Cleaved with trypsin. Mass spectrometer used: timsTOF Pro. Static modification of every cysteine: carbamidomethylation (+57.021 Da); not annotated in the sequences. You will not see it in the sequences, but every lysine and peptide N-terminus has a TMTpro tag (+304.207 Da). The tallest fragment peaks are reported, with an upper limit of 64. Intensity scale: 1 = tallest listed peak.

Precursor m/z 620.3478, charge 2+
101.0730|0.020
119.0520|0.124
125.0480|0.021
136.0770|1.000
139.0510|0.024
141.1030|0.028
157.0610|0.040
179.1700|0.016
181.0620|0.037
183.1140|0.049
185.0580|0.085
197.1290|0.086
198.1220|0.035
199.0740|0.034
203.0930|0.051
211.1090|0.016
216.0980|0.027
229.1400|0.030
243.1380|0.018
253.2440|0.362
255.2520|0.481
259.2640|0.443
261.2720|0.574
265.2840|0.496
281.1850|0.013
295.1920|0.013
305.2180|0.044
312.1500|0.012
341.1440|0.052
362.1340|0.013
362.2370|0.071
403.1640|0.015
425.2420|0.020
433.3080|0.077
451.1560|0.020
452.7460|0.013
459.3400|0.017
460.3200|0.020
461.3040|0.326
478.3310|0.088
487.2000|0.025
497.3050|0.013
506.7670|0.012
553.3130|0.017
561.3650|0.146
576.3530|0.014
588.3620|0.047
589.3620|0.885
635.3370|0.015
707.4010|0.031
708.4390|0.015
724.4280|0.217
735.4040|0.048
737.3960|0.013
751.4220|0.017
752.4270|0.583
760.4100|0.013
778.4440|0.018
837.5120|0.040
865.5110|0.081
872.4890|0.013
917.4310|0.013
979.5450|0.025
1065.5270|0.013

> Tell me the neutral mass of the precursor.
1238.681 Da, the result of (m/z minus 1.00728) times 2.

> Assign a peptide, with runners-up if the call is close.
GVQYLNEI (probable)

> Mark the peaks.
immonium Y = 136.0770, b1 = 362.2370, a2 = 433.3080, b2 = 461.3040, a3 = 561.3650, b3 = 589.3620, a4 = 724.4280, b4-NH3 = 735.4040, b4 = 752.4270, a5 = 837.5120, b5 = 865.5110, b6 = 979.5450

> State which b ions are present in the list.
b1, b2, b3, b4, b5 and b6.